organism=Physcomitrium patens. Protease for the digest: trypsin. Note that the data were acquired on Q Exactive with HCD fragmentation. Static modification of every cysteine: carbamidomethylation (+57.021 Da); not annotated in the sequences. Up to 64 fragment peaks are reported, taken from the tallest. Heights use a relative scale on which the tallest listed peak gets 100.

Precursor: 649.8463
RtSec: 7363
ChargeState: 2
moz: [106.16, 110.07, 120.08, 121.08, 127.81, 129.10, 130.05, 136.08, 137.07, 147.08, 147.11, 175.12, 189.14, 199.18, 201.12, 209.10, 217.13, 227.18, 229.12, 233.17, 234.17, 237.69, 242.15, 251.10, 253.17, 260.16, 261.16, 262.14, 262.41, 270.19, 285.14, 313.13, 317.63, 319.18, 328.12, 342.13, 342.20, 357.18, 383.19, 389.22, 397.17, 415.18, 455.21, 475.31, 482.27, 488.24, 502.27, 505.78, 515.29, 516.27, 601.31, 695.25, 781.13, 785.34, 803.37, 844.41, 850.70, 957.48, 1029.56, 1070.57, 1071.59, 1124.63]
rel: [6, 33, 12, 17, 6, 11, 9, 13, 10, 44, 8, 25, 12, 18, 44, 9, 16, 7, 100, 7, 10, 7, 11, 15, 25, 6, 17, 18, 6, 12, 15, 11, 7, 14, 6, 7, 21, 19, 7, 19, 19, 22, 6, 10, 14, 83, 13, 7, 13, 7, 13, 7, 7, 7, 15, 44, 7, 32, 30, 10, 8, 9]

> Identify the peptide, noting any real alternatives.
VEIINELPEDK (almost certain, 99%)

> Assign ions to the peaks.
229.12	b2
488.24	y4
201.12	a2
844.41	y7
342.20	b3
357.18	INE internal
262.14	y2
601.31	y5
129.10	y1-H2O
1070.57	y9
147.11	y1
342.13	PED internal
455.21	LPED internal

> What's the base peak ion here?
That peak, m/z 229.12, is b2: the first 2 residues (VE), charge 1+.

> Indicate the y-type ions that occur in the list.
y1, y2, y4, y5, y7 and y9.